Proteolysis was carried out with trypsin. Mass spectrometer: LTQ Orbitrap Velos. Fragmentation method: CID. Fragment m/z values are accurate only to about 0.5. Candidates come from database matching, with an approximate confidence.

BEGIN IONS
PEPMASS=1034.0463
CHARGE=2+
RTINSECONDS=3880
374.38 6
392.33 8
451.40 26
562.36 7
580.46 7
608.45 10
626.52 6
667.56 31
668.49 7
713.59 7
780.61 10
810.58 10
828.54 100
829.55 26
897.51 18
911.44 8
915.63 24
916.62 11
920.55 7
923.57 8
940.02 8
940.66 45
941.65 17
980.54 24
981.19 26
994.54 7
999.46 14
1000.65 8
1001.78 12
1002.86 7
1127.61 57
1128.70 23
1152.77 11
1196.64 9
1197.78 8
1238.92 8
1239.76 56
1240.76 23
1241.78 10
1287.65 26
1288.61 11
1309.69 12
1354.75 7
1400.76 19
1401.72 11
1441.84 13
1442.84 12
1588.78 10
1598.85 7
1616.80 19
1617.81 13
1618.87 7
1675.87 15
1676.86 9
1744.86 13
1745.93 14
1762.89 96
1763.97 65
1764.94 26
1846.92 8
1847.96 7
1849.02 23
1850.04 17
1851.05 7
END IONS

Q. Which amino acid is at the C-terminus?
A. The residue is lysine (K).

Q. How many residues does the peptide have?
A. Residue count: 13.

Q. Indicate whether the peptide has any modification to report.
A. Yes. The peptide carries the following: an iTRAQ 8-plex tag on the N-terminus, carbamidomethylation on C9 and an iTRAQ 8-plex tag on K13.

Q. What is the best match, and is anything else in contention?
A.
#1 (itraq8)-SSFSDSLVC(cam)ISEK(itraq8) (confidence 0.99)

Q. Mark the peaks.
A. y1 451.40; y2 580.46; y3 667.56; y4 780.61; y5 940.66; y7 1152.77; y8 1239.76; y9 1354.75; y10 1441.84; y12 1675.87; b1 392.33; b3 626.52; b4 713.59; b5 828.54; b6 915.63; b8 1127.61; b9 1287.65; b10 1400.76; b12 1616.80; y2-H2O 562.36; y5-NH3 923.57; b3-H2O 608.45; b5-H2O 810.58; b6-H2O 897.51; b12-H2O 1598.85; y11 or a12 1588.78; y3 M+1 668.49; b5 M+1 829.55; b6 M+1 916.62; y5 M+1 941.65; b8 M+1 1128.70; y8 M+1 1240.76; b9 M+1 1288.61; b10 M+1 1401.72; y10 M+1 1442.84; b12 M+1 1617.81; y12 M+1 1676.86

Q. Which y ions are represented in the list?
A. y1, y2, y3, y4, y5, y7, y8, y9, y10 and y12.

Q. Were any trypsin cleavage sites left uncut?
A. The peptide contains none.

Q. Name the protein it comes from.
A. Crystallin beta-gamma domain containing 3 (Crybg3, M0RDY6, Rattus norvegicus), residues 1472 to 1484.

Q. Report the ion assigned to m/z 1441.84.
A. That peak, m/z 1441.84, is y10: the last 10 residues (SDSLVCISEK), charge 1+.